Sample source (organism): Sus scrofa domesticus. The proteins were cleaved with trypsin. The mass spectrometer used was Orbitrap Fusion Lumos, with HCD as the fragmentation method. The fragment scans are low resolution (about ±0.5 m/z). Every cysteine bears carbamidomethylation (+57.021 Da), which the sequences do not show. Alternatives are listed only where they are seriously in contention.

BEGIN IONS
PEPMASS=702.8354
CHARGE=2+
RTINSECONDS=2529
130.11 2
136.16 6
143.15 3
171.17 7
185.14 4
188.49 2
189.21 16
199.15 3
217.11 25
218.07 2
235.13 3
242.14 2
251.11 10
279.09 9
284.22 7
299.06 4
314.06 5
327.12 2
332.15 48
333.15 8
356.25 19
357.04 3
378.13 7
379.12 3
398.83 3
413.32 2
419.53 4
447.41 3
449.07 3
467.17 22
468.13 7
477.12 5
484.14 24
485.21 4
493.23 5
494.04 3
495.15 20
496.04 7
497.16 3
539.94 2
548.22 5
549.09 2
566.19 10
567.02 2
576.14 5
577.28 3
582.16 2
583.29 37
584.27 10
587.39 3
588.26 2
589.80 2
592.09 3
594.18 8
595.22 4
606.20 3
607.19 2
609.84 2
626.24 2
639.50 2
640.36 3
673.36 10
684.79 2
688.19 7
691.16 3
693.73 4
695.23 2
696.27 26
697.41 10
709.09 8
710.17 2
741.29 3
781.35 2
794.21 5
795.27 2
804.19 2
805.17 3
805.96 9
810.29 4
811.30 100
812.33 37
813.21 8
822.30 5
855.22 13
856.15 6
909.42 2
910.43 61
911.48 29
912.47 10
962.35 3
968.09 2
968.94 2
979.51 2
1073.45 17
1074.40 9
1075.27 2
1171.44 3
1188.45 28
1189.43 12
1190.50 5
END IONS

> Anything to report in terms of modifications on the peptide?
Yes, list a heavy SILAC label on R12.

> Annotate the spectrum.
immonium Y at 136.16 | y1+ at 185.14 | a2+ at 189.21 | b2-H2O+ at 199.15 | b2+ at 217.11 | y2+ at 299.06 | b3-H2O+ at 314.06 | b3+ at 332.15 | y3+ at 356.25 | a4+ or y4-NH3+ at 467.17 | b4-H2O+ at 477.12 | y4+ at 484.14 | y4+ isotope at 485.21 | b4+ at 495.15 | b4+ isotope at 496.04 | a5+ or y5-NH3+ at 566.19 | b5-H2O+ at 576.14 | b5-H2O+ isotope at 577.28 | y5+ at 583.29 | y5+ isotope at 584.27 | b5+ at 594.18 | b6-H2O+ at 691.16 | y6+ at 696.27 | y6+ isotope at 697.41 | b6+ at 709.09 | b6+ isotope at 710.17 | b7-H2O+ at 804.19 | y7+ at 811.30 | y7+ isotope at 812.33 | b7+ at 822.30 | y8+ at 910.43 | y8+ isotope at 911.48 | y9+ at 1073.45 | y9+ isotope at 1074.40 | y10+ at 1188.45 | y10+ isotope at 1189.43

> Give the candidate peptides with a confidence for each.
SEDYVDIVQGNR(+10) 0.99

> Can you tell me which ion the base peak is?
m/z 811.30 represents y7+, namely the last 7 residues (DIVQGNR), charge 1+.